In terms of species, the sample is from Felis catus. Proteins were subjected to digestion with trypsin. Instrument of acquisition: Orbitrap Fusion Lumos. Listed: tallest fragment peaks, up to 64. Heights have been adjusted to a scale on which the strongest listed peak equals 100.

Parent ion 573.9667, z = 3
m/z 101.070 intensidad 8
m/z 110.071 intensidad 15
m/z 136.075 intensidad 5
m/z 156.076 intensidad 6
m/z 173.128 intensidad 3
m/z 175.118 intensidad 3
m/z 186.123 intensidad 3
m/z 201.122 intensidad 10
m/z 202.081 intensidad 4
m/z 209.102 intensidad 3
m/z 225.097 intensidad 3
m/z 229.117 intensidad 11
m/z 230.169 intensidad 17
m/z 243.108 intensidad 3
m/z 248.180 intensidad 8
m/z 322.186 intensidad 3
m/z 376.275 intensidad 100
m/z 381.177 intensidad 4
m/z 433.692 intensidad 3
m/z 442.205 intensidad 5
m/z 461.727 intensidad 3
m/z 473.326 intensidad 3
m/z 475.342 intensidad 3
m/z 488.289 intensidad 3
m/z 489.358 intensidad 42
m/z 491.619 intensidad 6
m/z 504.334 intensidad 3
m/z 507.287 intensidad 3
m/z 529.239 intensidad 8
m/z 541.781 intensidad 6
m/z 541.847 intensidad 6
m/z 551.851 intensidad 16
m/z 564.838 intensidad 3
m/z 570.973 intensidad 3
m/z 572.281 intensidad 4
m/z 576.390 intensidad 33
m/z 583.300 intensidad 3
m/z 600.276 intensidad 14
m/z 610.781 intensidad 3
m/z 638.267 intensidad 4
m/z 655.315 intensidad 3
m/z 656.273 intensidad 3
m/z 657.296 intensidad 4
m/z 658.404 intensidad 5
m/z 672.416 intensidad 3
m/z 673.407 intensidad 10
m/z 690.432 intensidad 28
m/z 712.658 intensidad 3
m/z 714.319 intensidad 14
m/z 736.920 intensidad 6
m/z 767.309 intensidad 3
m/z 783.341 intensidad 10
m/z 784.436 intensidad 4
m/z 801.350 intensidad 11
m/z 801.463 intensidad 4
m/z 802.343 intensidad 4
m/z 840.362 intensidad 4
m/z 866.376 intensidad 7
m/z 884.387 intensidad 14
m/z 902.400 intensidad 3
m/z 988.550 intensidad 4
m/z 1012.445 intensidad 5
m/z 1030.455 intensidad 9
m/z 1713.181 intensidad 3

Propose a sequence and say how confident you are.
VEYHAGGSTQNSIK(+229.16), probability 99%

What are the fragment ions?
[(376.275, "y1"), (489.358, "y2"), (576.390, "y3"), (690.432, "y4"), (229.117, "b2"), (529.239, "b4"), (600.276, "b5"), (657.296, "b6"), (714.319, "b7"), (801.350, "b8"), (902.400, "b9"), (1030.455, "b10"), (672.416, "y4-H2O"), (673.407, "y4-NH3"), (801.463, "y5-NH3"), (988.550, "y7-H2O"), (783.341, "b8-H2O"), (884.387, "b9-H2O"), (1012.445, "b10-H2O"), (201.122, "a2"), (572.281, "a5"), (202.081, "internal NS"), (209.102, "internal HA"), (243.108, "internal QN"), (101.070, "imm(Q)"), (110.071, "imm(H)"), (136.075, "imm(Y)"), (230.169, "intact tag")]

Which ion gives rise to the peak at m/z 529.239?
Ion b4 is the peak at m/z 529.239: the first 4 residues (VEYH), charge 1+.